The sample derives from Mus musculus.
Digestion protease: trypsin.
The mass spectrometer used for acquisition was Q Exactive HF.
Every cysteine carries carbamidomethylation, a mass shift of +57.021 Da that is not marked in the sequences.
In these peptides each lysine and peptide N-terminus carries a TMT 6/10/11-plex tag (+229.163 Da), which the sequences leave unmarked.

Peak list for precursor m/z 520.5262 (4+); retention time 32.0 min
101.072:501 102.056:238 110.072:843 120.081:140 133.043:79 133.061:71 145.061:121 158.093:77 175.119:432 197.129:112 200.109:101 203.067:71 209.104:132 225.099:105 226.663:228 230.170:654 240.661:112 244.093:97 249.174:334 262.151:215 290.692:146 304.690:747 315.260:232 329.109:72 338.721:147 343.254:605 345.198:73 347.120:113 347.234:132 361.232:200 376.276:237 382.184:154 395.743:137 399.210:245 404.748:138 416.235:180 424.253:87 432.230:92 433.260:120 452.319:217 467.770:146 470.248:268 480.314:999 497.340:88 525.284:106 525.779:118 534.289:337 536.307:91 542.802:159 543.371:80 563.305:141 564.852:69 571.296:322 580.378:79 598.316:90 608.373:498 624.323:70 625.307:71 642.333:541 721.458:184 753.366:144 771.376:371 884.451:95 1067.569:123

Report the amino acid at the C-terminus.
Arginine (R).

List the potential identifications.
- LHQLSGSDQLEATAHSR | 0.99

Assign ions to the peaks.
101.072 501 immonium Q
102.056 238 immonium E
110.072 843 immonium H
120.081 140 ?
133.043 79 ?
133.061 71 ?
145.061 121 SG internal
158.093 77 y(1)-NH3
175.119 432 y(1)
197.129 112 ?
200.109 101 y(3)++
203.067 71 SD internal
209.104 132 AH internal
225.099 105 HS internal
226.663 228 ?
230.170 654 tag ion
240.661 112 b(2)++
244.093 97 DQ internal
249.174 334 ?
262.151 215 y(2)
290.692 146 ?
304.690 747 b(3)++
315.260 232 a(1)
329.109 72 ?
338.721 147 ?
343.254 605 b(1)
345.198 73 ?
347.120 113 SGSD internal
347.234 132 ?
361.232 200 b(4)++
376.276 237 ?
382.184 154 y(3)-NH3
395.743 137 b(5)-H2O++
399.210 245 y(3)
404.748 138 b(5)++
416.235 180 ?
424.253 87 b(6)-H2O++
432.230 92 ?
433.260 120 b(6)++
452.319 217 a(2)
467.770 146 b(7)-H2O++
470.248 268 y(4)
480.314 999 b(2)
497.340 88 ?
525.284 106 b(8)-H2O++
525.779 118 b(8)-NH3++
534.289 337 b(8)++
536.307 91 ?
542.802 159 ?
543.371 80 ?
563.305 141 ?
564.852 69 ?
571.296 322 y(5)
580.378 79 a(3)
598.316 90 b(9)++
608.373 498 b(3)
624.323 70 y(6)-H2O
625.307 71 y(6)-NH3
642.333 541 y(6)
721.458 184 b(4)
753.366 144 y(7)-H2O
771.376 371 y(7)
884.451 95 y(8)
1067.569 123 b(8)

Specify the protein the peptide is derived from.
C-Jun-amino-terminal kinase-interacting protein 4 (Spag9, Q58A65), residues 179 to 195.